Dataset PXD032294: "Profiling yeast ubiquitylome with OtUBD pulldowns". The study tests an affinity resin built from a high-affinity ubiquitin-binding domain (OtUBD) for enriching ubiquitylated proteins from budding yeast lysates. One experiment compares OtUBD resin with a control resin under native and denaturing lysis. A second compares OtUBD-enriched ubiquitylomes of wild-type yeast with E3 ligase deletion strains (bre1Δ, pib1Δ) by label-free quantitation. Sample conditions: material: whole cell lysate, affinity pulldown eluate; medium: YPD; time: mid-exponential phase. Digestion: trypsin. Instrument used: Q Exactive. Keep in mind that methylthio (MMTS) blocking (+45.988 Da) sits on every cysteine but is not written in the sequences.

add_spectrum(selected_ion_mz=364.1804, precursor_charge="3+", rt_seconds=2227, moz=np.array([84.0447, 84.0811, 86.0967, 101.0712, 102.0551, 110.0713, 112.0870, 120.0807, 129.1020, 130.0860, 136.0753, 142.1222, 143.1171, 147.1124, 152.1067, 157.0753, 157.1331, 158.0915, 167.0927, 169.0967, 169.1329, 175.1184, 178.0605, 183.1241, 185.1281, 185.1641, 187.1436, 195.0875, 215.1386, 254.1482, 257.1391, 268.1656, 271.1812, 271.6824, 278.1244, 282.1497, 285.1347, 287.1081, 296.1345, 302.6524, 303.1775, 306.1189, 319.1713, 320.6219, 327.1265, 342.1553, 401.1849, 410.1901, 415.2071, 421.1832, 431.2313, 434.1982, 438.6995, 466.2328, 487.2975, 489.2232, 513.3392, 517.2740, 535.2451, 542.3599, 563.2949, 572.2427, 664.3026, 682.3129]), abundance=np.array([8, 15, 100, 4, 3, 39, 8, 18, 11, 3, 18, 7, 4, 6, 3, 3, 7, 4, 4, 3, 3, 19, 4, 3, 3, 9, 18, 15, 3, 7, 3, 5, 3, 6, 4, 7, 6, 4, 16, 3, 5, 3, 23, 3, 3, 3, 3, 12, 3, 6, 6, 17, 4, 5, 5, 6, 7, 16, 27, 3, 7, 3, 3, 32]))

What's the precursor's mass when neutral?
The value is 1089.519 Da, the product of (m/z − 1.00728) and 3.

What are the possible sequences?
LTGHFTN[+0.9840]GSR
Confidence: almost certain, 99%

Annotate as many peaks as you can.
y1 at 175.1184, y3 at 319.1713, y4 at 434.1982, y5 at 535.2451, y6 at 682.3129, y7++ at 410.1901, y8++ at 438.6995, y9++ at 489.2232, b2 at 215.1386, y1-NH3 at 158.0915, y6-H2O at 664.3026, y7-H2O++ at 401.1849, b3-H2O at 254.1482, a2 at 187.1436, GH-CO internal at 167.0927, GH internal at 195.0875, HF-CO internal at 257.1391, TGH-H2O internal at 278.1244, HF internal at 285.1347, TGH internal at 296.1345, GHF internal at 342.1553, immonium L/I at 86.0967, immonium H at 110.0713, immonium R-NH3 at 112.0870, immonium F at 120.0807

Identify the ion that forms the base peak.
Identity of m/z 86.0967: immonium L/I - the immonium ion of leucine or isoleucine.

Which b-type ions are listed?
b2.

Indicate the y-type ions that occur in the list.
y1, y3, y4, y5, y6, y7, y8 and y9.

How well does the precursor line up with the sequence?
Compared with the calculated m/z (364.1807), the error amounts to -0.9 ppm.